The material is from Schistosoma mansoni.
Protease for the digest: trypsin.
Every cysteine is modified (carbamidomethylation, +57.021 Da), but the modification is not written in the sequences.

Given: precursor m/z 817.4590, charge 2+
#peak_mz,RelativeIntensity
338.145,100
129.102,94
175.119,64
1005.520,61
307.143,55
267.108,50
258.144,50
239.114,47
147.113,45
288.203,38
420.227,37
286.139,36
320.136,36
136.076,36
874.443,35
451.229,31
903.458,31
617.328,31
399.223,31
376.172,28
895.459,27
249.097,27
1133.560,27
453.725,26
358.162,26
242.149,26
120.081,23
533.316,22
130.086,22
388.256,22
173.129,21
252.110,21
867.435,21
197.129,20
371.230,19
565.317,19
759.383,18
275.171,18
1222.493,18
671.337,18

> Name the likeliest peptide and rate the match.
{"THHNTTTLVQILQK": "strong, 90%"}

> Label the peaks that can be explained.
y1 147.113, y2 275.171, y3 388.256, b2 239.114, b3 376.172, b8^2 453.725, b9 1005.520, b10 1133.560, y1-H2O 129.102, y1-NH3 130.086, y2-NH3 258.144, y3-NH3 371.230, b3-H2O 358.162